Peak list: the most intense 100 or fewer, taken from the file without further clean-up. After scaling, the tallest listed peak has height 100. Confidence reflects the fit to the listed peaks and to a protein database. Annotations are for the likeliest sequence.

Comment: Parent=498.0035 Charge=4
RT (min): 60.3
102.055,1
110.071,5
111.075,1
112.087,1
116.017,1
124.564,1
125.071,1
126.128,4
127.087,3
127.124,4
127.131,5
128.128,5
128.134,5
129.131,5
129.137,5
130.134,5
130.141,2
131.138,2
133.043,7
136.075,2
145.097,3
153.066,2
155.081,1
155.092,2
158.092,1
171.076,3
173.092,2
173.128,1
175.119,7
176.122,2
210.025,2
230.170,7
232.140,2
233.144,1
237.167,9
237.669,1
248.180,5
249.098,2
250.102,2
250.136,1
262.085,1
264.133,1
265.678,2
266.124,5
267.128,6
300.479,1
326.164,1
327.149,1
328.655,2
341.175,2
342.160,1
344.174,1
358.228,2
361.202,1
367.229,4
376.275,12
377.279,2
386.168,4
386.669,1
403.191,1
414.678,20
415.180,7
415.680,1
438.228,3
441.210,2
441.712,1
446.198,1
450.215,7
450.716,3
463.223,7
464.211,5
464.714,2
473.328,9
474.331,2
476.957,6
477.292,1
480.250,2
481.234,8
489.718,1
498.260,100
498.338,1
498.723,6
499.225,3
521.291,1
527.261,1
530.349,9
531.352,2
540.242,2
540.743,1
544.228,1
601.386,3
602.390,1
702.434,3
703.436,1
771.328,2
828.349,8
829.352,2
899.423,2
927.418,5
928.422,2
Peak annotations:
y1+	376.275
y2+	473.328
y2++	237.167
y3+	530.349
y3++	265.678
y4+	601.386
y5+	702.434
b1+	367.229
b2+	527.261
b2++	264.133
b3++	328.655
b4+	771.328
b4++	386.168
b5+	828.349
b5++	414.678
b6+	927.418
b6++	464.211
b7++	544.228
a6+	899.423
internal GP-CO	127.087
internal TA-CO	145.097
internal GP	155.081
internal TA	173.092
internal C(+57.02)T	262.085
immonium E	102.055
immonium H	110.071
immonium C(cam)	133.043
cleaved tag	230.170
reporter	126.128
reporter	127.124
reporter	127.131
reporter	128.128
reporter	128.134
reporter	129.131
reporter	129.137
reporter	130.134
reporter	130.141
reporter	131.138
y2++ iso1	237.669
y1+ iso1	377.279
b4++ iso1	386.669
b5++ iso1	415.180
b5++ iso2	415.680
b6++ iso1	464.714
y2+ iso1	474.331
y3+ iso1	531.352
y4+ iso1	602.390
y5+ iso1	703.436
b5+ iso1	829.352
b6+ iso1	928.422
Candidates, best first:
- (+229.16)-HC(+57.02)EDGVC(+57.02)TVTAGPK(+229.16) (99%)
Modifications: a TMT 6/10/11-plex tag on the N-terminus, carbamidomethylation on C2, carbamidomethylation on C7 and a TMT 6/10/11-plex tag on K14 | Formula: C77[13C]8H139N21[15N]2O27S2 | Theoretical neutral mass: 1987.9861 Da | Intensity explained: 47% | Bonds covered: 12 of 13 | Taxon: Mus musculus | Order not fixed by the main ion series: T8-V9

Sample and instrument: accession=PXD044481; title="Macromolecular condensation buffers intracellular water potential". Organism: Mus musculus. Sample conditions: material: primary lung fibroblasts; tmt channels: control, hypoosmotic, hyperosmotic, low temperature, high temperature (duplicates) mixed in one run. Digestion: trypsin. Run on Q Exactive, fragmented with HCD.